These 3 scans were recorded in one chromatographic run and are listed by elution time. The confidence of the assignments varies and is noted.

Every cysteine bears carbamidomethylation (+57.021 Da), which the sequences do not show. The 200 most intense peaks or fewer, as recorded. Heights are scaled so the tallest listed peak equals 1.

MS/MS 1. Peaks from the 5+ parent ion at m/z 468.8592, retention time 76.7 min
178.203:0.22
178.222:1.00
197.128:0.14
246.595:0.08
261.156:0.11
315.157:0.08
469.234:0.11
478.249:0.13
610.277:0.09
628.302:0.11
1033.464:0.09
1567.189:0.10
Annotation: 261.16 y2 +NK, 628.30 y5 +HTE, 478.25 y8 2+ +DVI
Leading candidate: ELNHPNIVK[+114.0429]LLDVIHTENK
Reliability: toss-up, 60%
Precursor neutral mass: 2339.260 Da

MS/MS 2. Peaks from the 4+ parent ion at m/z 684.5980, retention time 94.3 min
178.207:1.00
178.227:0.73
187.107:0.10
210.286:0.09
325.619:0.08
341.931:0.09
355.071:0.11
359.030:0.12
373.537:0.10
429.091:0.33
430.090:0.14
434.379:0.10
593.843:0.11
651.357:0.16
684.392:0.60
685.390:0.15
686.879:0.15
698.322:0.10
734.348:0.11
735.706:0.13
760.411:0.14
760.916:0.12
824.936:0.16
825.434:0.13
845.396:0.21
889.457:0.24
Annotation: 593.84 y9 2+, 651.36 y10 2+ +D, 686.88 y11 2+ +A, 760.41 y12 2+ +F, 824.94 y13 2+ +E, 889.46 y14 2+ +E, 698.32 b6, 845.40 b7 +F, 760.92 y12 2+ isotope, 825.43 y13 2+ isotope
Leading candidate: FHNLEGFLEEFADIAKEDQIKK[+114.0429]
Reliability: toss-up, 50%
Could also be: FHNLEGFLEEFADIAKEDQIK[+114.0429]K [long shot, 35%]; FHNLEGFLEEFADIAK[+114.0429]EDQIKK [long shot, 5%]
Source protein: Chromodomain-helicase-DNA-binding protein 4 (CHD4, Q14839); Residues: 924-945; Precursor neutral mass: 2734.363 Da

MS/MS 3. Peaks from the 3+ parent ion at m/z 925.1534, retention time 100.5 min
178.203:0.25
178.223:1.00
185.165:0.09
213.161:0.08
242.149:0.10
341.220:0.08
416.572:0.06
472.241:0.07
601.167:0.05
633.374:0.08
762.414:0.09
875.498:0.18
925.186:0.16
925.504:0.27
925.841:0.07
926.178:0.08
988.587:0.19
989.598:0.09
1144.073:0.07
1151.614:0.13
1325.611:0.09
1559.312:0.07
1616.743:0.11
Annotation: 633.37 y4, 762.41 y5 +E, 875.50 y6 +L, 988.59 y7 +L, 1151.61 y19 2+, 213.16 b2 +VL, 472.24 b5 +SGD, 185.17 a2, 341.22 int. NLL, 989.60 y7 isotope
Leading candidate: VLSGDPQNLSDVDAFNLLLEMK[+114.0429]LK
Reliability: very likely, 90%
Elemental formula: C122H201N31O40S; Precursor mass error: +0.6 ppm; Explained intensity: 31%; Bond coverage: 6 of 23; Source protein: TraB domain-containing protein (TRABD, Q9H4I3); Residues: 29-52; Precursor neutral mass: 2772.438 Da

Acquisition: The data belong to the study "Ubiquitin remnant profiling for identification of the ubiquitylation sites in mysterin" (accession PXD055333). The sample originates from Homo sapiens. HEK293T lysates trypsin-digested; K-ε-GG ubiquitin remnant peptides enriched (PTMScan kit); EASY-nLC 1200 C18 120-min gradient; Orbitrap Fusion Lumos DDA, HCD 30%. Protein cleavage by trypsin. Instrument: Orbitrap Fusion Lumos; fragmentation: HCD.